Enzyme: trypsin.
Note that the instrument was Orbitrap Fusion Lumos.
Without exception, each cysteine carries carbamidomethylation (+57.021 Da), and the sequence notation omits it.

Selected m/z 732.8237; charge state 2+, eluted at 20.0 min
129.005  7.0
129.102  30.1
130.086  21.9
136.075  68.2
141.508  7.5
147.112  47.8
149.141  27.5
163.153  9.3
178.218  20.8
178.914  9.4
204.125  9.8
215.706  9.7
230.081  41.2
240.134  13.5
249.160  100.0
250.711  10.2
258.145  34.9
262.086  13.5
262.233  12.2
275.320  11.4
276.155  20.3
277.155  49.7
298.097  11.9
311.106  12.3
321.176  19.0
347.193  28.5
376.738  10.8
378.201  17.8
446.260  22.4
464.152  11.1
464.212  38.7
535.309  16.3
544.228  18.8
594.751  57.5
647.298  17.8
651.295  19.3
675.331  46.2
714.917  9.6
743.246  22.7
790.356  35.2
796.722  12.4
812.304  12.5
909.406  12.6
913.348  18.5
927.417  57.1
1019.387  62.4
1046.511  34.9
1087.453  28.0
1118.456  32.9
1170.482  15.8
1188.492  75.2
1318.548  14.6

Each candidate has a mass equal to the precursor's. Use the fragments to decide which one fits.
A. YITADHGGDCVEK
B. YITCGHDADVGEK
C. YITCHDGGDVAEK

Final answer: C, YITCHDGGDVAEK. Matches among the b and y ions: 10 for A, 12 for B and 18 for C.

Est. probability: 99%
Assignments:
249.160	a2
1188.492	y11
136.075	imm Y
1019.387	b9
594.751	y11++
927.417	y9
277.155	b2
147.112	y1
675.331	y7
464.212	y9++
790.356	y8
258.145	y2-H2O
1118.456	b10
129.102	y1-H2O
347.193	y3
1087.453	y10
446.260	y4
130.086	y1-NH3
276.155	y2
651.295	y12++
544.228	y10++
378.201	b3
1170.482	y11-H2O
1318.548	b12
262.086	TC internal
909.406	y9-H2O
298.097	CH internal